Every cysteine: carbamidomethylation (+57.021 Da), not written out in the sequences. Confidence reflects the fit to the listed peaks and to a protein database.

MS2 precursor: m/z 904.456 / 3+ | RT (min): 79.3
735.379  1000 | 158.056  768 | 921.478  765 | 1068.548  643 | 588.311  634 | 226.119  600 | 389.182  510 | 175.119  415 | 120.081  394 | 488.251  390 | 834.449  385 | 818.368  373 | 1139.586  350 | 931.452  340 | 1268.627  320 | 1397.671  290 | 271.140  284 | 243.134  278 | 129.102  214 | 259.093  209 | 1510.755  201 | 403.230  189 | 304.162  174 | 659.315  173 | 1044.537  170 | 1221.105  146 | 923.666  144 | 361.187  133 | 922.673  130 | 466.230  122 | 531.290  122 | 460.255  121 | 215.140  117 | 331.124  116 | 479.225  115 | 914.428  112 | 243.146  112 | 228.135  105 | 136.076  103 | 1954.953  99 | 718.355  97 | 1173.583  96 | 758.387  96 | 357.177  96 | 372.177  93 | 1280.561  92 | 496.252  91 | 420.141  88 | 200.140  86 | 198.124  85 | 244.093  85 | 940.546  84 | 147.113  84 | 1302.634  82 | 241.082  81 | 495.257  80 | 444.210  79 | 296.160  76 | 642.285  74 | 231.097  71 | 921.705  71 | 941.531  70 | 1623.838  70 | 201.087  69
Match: (+43.01)-NLPQYVSNELLEEAFSVFGQVER (almost certain, 99%)
Modified residues: carbamylation on the N-terminus
Calculated monoisotopic mass: 2710.3239 Da
Explained intensity: 80%
From protein: Non-POU domain-containing octamer-binding protein (NONO, Q15233)
Position in protein: 154-176
Species: Homo sapiens
Precursor neutral mass: 2710.346 Da
Ions assigned:
120.081  immonium F
136.076  immonium Y
158.056  b1
175.119  y1
198.124  internal PQ-CO
200.140  internal QV-CO
201.087  internal EA
215.140  internal EL-CO
226.119  internal PQ
228.135  internal QV
231.097  internal EE-CO
241.082  internal EE-H2O
243.134  internal EL
243.146  a2
244.093  internal NE
259.093  internal EE
271.140  b2
304.162  y2
331.124  internal SNE
357.177  internal NEL
372.177  internal LEE
389.182  internal PQY
403.230  y3
444.210  internal SNEL
479.225  b4-NH3
488.251  internal PQYV
496.252  b4
531.290  y4
588.311  y5
642.285  b5-NH3
659.315  b5
718.355  y6-NH3
735.379  y6
758.387  b6
834.449  y7
921.478  y8
1068.548  y9
1139.586  y10
1221.105  y21++
1268.627  y11
1397.671  y12
1510.755  y13
1623.838  y14

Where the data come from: Organism of origin: Homo sapiens. Experimental condition: clinical group: histologically normal; time: adult; material: natural killer cells; extract: basic reversed-phase peptide fractionation; method: basic reversed-phase fractionation, LTQ Orbitrap Elite; fraction: 14. For digestion, trypsin was used. For these spectra the fragmentation method was HCD.